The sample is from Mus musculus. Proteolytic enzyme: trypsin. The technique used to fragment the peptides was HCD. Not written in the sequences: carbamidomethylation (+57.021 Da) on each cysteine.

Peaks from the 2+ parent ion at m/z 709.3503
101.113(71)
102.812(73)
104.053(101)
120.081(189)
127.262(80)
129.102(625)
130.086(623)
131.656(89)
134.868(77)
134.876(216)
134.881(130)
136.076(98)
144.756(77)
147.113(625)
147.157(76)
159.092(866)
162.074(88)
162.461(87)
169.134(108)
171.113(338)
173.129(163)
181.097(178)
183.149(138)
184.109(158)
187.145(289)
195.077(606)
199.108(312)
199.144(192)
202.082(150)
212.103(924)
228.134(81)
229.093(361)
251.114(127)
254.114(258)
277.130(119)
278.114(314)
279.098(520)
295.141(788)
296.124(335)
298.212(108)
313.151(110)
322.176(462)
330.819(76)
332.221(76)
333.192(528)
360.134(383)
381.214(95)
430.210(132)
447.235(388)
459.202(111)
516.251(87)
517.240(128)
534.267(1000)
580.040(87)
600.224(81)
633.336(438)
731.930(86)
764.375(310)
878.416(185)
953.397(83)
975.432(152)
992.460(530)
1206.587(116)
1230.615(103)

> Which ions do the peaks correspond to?
147.11 [y1 +K], 333.19 [y2 +W], 447.24 [y3 +N], 534.27 [y4 +S], 633.34 [y5 +V], 764.38 [y6 +M], 878.42 [y7 +N], 992.46 [y8 +N], 1206.59 [y10 +TI], 212.10 [b2 +NP], 313.15 [b3 +T], 129.10 [y1-H2O], 130.09 [y1-NH3], 430.21 [y3-NH3], 517.24 [y4-NH3], 975.43 [y8-NH3], 195.08 [b2-NH3], 295.14 [b3-H2O], 296.12 [b3-NH3], 184.11 [a2], 171.11 [PT-CO internal], 181.10 [PT-H2O internal], 199.11 [PT internal], 202.08 [SN internal], 228.13 [IN internal], 229.09 [NN internal], 360.13 [NNM internal], 459.20 [NNMV internal], 104.05 [M immonium], 159.09 [W immonium]

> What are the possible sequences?
NPTINNMVSNWK - high, 99%

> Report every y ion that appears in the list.
y1, y2, y3, y4, y5, y6, y7, y8 and y10.

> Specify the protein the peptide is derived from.
Transmembrane 4 L6 family member 20 (Tm4sf20, Q9CQY8), residues 159 to 170.

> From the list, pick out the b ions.
b2 and b3.

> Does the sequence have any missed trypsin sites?
No.